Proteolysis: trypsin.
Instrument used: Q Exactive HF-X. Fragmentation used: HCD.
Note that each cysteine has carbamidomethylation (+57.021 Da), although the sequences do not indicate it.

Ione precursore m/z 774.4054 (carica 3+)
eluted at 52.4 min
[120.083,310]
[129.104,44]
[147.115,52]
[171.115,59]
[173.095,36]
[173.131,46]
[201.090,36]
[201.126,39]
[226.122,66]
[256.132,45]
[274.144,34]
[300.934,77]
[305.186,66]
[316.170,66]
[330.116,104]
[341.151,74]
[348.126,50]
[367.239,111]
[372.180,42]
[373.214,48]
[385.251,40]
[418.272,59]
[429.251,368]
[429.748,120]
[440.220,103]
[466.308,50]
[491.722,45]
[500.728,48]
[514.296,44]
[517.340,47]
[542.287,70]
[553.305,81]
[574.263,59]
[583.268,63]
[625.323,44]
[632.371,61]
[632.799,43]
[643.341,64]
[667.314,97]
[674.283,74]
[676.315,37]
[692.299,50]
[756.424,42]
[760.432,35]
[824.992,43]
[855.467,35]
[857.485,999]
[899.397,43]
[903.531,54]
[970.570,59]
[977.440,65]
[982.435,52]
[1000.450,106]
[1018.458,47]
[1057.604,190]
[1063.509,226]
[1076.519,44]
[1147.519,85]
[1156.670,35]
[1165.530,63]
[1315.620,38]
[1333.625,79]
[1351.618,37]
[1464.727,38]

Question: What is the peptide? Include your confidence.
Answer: EAM(ox)MGRPGATFVSIPQDVISAK
Match confidence: 98%

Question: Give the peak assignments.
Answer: 857.485 (y8); 429.251 (y8²⁺); 120.083 (imm(F)); 1057.604 (y10); 1000.450 (b10-H2O); 330.116 (b3-H2O); 440.220 (internal PQDV); 667.314 (b13-H2O²⁺); 1147.519 (b11-H2O); 553.305 (internal PQDVI); 1333.625 (b13-H2O); 341.151 (internal PQD); 674.283 (b6-H2O); 226.122 (internal PQ); 305.186 (y3); 1165.530 (b11); 583.268 (b11²⁺); 632.371 (y6); 970.570 (y9); 418.272 (y4); 574.263 (b11-H2O²⁺); 147.115 (y1); 692.299 (b6); 348.126 (b3); 500.728 (b10-H2O²⁺); 1018.458 (b10); 517.340 (y5); 129.104 (y1-H2O); 632.799 (b12²⁺); 899.397 (b9-H2O); 201.126 (y2-NH3); 1464.727 (b14); 1351.618 (b13); 676.315 (b13²⁺); 173.095 (a2); 201.090 (b2); 760.432 (y7); 1156.670 (y11)

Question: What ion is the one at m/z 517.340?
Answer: The ion y5 gives the peak at m/z 517.340; it corresponds to the last 5 residues (VISAK), charge 1+.

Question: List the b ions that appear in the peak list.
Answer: b2, b3, b6, b10, b11, b12, b13 and b14.

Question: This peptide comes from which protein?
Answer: Acetolactate synthase AlsS (CNY62_11360, A0A1D2LI52, Brochothrix thermosphacta), residues 155 to 176; the same sequence is also encoded elsewhere (other genes: 1).

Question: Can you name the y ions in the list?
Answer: y1, y3, y4, y5, y6, y7, y8, y9, y10 and y11.